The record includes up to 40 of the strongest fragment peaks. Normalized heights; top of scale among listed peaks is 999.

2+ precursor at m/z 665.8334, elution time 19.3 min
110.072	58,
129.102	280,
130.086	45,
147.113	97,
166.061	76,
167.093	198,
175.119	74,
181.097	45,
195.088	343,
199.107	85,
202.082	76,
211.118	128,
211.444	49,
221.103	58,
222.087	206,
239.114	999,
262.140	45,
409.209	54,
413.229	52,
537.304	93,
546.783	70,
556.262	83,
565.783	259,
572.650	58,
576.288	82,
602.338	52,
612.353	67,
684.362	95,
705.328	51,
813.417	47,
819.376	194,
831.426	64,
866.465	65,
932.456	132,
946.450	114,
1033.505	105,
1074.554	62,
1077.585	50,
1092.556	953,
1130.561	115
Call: THPETLDKFDK
Confidence in the match: 99%
Modified residues: none | Monoisotopic mass: 1329.6565 Da | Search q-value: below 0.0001 | From protein: Myoglobin (Mb, P04247) | Protein positions: 36-46 | Order taken from the database: T1-H2, P3-E4, T5-D7
Fragment matches: b2 239.11 | y9 1092.56 | y1-H2O 129.10 | a2 211.12 | y1 147.11 | int. PETLDK 684.36 | y4 537.30 | int. PETLD 556.26 | y9++ 546.78 | y7 866.47 | y9-H2O 1074.55 | b2-H2O 221.10 | imm(H) 110.07 | y3 409.21 | y1-NH3 130.09 | y2 262.14

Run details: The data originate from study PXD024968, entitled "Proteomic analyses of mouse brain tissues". The sample analysed here came from Mus musculus. Digestion of the proteins employed trypsin. Fragmentation: HCD; instrument: Q Exactive HF.